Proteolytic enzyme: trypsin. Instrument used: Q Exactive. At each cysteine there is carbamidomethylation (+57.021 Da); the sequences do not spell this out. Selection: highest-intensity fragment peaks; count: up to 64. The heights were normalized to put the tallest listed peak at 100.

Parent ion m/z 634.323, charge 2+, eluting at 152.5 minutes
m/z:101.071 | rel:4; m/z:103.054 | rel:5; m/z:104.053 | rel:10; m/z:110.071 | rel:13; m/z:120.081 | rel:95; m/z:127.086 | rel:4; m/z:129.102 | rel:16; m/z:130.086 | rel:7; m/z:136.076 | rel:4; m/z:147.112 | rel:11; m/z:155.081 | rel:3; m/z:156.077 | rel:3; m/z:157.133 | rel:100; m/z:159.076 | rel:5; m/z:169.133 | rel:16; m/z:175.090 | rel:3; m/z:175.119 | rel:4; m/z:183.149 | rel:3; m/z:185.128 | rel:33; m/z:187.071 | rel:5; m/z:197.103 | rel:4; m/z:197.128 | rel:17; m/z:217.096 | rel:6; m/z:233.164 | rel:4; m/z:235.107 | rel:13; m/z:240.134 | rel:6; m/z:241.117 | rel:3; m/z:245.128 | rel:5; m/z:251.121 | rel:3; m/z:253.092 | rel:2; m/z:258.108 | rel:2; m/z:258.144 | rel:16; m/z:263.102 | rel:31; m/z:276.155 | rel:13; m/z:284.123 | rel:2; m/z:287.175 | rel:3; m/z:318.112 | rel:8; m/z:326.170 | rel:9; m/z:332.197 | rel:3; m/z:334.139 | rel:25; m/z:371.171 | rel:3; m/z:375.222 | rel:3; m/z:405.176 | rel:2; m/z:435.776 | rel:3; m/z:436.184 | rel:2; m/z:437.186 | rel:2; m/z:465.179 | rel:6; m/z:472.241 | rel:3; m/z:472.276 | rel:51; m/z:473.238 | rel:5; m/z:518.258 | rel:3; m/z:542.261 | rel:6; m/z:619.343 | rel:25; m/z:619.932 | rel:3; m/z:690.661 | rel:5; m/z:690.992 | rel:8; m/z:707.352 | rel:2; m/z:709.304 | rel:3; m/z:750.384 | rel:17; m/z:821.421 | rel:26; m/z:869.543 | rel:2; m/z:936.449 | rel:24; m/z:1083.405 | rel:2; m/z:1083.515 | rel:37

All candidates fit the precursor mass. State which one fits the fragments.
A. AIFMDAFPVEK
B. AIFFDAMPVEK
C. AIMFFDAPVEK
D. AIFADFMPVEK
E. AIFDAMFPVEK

Final answer: E, AIFDAMFPVEK. The b and y ion matches total 10 for A, 9 for B, 7 for C, 11 for D and 13 for E.

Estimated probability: 0.99
Marked peaks: 104.053 -> immonium M | 120.081 -> immonium F | 129.102 -> y1-H2O | 130.086 -> y1-NH3 | 147.112 -> y1 | 157.133 -> a2 | 159.076 -> internal DA-CO | 169.133 -> internal PV-CO | 185.128 -> b2 | 187.071 -> internal DA | 197.128 -> internal PV | 235.107 -> internal FD-CO | 245.128 -> internal FP | 258.144 -> y2-H2O | 263.102 -> internal FD | 276.155 -> y2 | 318.112 -> internal DAM | 326.170 -> internal PVE | 332.197 -> b3 | 334.139 -> internal FDA | 375.222 -> y3 | 465.179 -> internal FDAM | 472.276 -> y4 | 473.238 -> internal FPVE | 518.258 -> b5 | 542.261 -> y9 2+ | 619.343 -> y5 | 750.384 -> y6 | 821.421 -> y7 | 936.449 -> y8 | 1083.515 -> y9